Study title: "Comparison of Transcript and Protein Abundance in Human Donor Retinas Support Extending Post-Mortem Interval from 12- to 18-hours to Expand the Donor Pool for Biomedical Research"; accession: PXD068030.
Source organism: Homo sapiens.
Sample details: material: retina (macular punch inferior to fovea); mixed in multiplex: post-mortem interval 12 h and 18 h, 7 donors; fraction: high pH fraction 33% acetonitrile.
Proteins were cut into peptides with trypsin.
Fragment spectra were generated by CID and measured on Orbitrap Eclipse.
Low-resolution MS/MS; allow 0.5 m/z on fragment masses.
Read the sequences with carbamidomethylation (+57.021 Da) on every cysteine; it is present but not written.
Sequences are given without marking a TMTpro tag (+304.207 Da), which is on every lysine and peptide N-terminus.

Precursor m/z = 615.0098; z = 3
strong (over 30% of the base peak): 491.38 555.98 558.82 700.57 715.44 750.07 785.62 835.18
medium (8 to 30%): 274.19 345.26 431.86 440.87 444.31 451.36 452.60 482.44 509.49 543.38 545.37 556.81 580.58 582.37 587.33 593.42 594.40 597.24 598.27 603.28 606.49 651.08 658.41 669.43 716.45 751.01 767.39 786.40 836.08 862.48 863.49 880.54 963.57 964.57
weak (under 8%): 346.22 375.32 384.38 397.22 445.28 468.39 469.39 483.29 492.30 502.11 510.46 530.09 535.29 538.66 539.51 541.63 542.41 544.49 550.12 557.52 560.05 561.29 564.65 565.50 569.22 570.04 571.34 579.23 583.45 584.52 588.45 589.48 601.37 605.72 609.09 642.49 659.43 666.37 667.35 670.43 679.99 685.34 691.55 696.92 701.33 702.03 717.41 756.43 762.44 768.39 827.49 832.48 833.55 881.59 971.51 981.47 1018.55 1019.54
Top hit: MVMTLTFGDVVAVR
Confidence: firm, 99%
Modifications: only the fixed ones
Precursor mass error: +0.4 ppm
Explained intensity: 55%
Cleavages seen: 12 of 13
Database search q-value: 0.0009
From protein: Fatty acid-binding protein, brain (FABP7, O15540)
Residues: 114-127
Protein's organism: Homo sapiens
Precursor neutral mass: 1842.008 Da
Annotated peaks:
- 274.19: y2
- 345.26: y3
- 444.31: y4
- 543.38: y5
- 658.41: y6
- 715.44: y7
- 862.48: y8
- 431.86: y8^2+
- 963.57: y9
- 482.44: y9^2+
- 535.29: b2
- 666.37: b3
- 767.39: b4
- 880.54: b5
- 491.38: b6^2+
- 593.42: b8^2+
- 651.08: b9^2+
- 700.57: b10^2+
- 750.07: b11^2+
- 785.62: b12^2+
- 835.18: b13^2+
- 555.98: b7-H2O^2+
- 445.28: y4 isotope
- 659.43: y6 isotope
- 716.45: y7 isotope
- 768.39: b4 isotope
- 863.49: y8 isotope
- 881.59: b5 isotope
- 964.57: y9 isotope